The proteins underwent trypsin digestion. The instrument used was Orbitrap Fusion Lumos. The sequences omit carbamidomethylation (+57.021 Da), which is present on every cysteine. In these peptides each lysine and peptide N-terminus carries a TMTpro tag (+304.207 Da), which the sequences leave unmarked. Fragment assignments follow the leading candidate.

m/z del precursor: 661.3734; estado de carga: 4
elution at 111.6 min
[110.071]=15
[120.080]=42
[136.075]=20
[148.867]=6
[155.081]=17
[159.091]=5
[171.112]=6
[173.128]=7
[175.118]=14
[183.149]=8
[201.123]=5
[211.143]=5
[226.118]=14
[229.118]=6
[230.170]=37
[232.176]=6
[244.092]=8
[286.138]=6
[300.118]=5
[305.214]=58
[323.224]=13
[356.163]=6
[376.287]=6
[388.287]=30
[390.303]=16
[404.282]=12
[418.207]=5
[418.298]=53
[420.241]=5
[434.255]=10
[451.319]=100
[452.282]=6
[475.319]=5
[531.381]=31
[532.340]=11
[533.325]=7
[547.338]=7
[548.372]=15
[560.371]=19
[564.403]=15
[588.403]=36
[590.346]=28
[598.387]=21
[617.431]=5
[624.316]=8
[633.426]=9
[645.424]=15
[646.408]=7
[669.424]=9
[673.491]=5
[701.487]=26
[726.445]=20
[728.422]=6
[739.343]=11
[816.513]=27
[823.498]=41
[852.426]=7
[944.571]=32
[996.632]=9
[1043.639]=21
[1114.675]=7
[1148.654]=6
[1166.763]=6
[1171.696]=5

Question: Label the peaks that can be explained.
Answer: y1 at 451.319 | y2 at 598.387 | y3 at 669.424 | y4 at 726.445 | y5 at 823.498 | b1 at 418.298 | b2 at 531.381 | b3 at 588.403 | b4 at 701.487 | b5 at 816.513 | b6 at 944.571 | b7 at 1043.639 | b8 at 1114.675 | b9 at 1171.696 | a1 at 390.303 | a4 at 673.491 | PG internal at 155.081 | IG internal at 171.112 | LP-28 internal at 183.149 | LD-28 internal at 201.123 | LP internal at 211.143 | PGA internal at 226.118 | LD internal at 229.118 | DQ internal at 244.092 | GLD internal at 286.138 | immonium F at 120.080 | whole tag at 305.214

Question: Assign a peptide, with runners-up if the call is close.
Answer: IIGLDQVAGM(+15.99)SETALPGAFK - 0.99

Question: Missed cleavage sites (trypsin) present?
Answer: None.

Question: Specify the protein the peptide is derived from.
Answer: Myosin-9 (Myh9, Q8VDD5), residues 618 to 637.